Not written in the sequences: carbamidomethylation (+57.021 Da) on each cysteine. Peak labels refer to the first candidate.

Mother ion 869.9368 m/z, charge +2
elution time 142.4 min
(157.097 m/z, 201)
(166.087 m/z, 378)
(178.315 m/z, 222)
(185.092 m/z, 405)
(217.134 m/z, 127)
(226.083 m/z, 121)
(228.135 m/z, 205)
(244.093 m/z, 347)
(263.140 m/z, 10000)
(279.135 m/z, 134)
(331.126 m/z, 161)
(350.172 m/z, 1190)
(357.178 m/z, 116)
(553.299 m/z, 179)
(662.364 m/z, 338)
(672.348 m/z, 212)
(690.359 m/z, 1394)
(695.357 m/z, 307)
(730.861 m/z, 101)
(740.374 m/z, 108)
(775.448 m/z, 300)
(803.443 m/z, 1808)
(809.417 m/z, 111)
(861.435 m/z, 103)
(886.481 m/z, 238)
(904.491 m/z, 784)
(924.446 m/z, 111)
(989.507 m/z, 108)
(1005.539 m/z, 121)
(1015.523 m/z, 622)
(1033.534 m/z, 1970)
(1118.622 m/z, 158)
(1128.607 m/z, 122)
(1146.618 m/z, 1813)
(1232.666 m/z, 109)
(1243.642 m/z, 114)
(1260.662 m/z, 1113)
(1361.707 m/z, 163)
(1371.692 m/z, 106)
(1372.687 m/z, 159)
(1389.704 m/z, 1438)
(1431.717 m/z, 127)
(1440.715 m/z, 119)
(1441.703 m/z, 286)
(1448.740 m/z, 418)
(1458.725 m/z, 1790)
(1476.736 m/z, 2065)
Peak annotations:
166.087: y1 +F
263.140: y2 +P
350.172: y3 +S
553.299: b5
690.359: b6 +H
803.443: b7 +I
904.491: b8 +T
1033.534: b9 +E
1146.618: b10 +L
1260.662: b11 +N
1389.704: b12 +E
695.357: b12^2
1476.736: b13 +S
672.348: b6-H2O
886.481: b8-H2O
1015.523: b9-H2O
1128.607: b10-H2O
1243.642: b11-NH3
1371.692: b12-H2O
1372.687: b12-NH3
1458.725: b13-H2O
662.364: a6
775.448: a7
1005.539: a9
1118.622: a10
1232.666: a11
1361.707: a12
1448.740: a13
157.097: internal SP-CO
185.092: internal SP
226.083: internal NE-H2O
228.135: internal LN
244.093: internal NE
331.126: internal NES
357.178: internal ELN
Best candidate: (pyro)-QILNTHITELNESPF 99%
Modifications: cyclisation to pyroglutamate on the N-terminus
Chemical formula: C78H119N19O26
Calculated monoisotopic mass: 1737.8574 Da
Error: +1.0 ppm
Order not fixed by the main ion series: Q1-T5

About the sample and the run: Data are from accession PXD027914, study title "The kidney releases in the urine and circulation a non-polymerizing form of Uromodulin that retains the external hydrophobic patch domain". Sample from Homo sapiens. Cleavage enzyme: chymotrypsin. Fragmentation type: HCD.